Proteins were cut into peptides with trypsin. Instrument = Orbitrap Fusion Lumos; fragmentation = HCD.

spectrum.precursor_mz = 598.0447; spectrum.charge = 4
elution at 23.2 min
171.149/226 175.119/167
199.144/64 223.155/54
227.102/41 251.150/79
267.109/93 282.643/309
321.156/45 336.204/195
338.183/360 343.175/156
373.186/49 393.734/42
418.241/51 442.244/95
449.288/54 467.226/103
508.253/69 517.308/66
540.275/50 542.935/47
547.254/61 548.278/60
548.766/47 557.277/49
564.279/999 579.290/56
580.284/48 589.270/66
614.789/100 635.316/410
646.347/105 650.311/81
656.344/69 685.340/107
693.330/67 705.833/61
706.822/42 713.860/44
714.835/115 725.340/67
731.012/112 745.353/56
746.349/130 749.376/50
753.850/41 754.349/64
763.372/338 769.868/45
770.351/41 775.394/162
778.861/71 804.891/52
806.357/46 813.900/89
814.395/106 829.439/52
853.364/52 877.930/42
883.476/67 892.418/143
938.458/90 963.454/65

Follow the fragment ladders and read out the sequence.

Precursor at m/z 598.0447 and 4+, hence neutral mass 2388.150 Da.

Beginning at water plus a proton (19.018), read the y ions from the C-terminus:
y1 175.119: +156.101 = R
y2 338.183: +163.064 = Y
y3 467.226: +129.043 = E
y4 564.279: +97.053 = P
y5 635.316: +71.037 = A
y6 763.372: +128.056 = Q
y7 892.418: +129.046 = E
y8 963.454: +71.036 = A
Last y ion to whole peptide (MH+): 1425.70 = unidentified residues

b series | from N-terminus | start H+ (1.007):
b2 199.144: +198.137 = perhaps V + V
b3 336.204: +137.060 = H
b4 449.288: +113.084 = L/I
b? 883.476: +434.188 = unidentified residues

Given the precursor mass, the b ion at 883.476 and the y ion at 963.454 break bonds that are 543.23 apart: unidentified residues

What the steps support is [198.137 Da]HL[434.188 Da][543.23 Da]AEQAPEYR; they leave the rest open. L = Leu or Ile.

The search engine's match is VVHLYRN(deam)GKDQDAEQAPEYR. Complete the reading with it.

Gap 198.137 -> VV (198.137)
Gap 434.188 -> YRN(deam) (434.191)
Gap 543.23 -> GKDQD (543.229)
Whole peptide: calculated 2388.146 Da, measured 2388.150.

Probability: 0.95
Peaks accounted for: 171.15 a2 | 175.12 y1 | 199.14 b2 | 223.16 internal HL-CO | 227.10 internal PE | 251.15 internal HL | 282.64 y4++ | 321.16 y2-NH3 | 336.20 b3 | 338.18 y2 | 373.19 y6-H2O++ | 442.24 b7++ | 449.29 b4 | 467.23 y3 | 542.94 b14+++ | 547.25 y4-NH3 | 564.28 y4 | 635.32 y5 | 656.34 b11++ | 713.86 b12++ | 725.34 y12++ | 731.01 y18+++ | 746.35 y6-NH3 | 749.38 b13++ | 753.85 y13++ | 754.35 y13++ M+1 | 763.37 y6 | 804.89 b14-H2O++ | 813.90 b14++ | 814.40 b14++ M+1 | 877.93 b15++ | 883.48 b7 | 892.42 y7 | 963.45 y8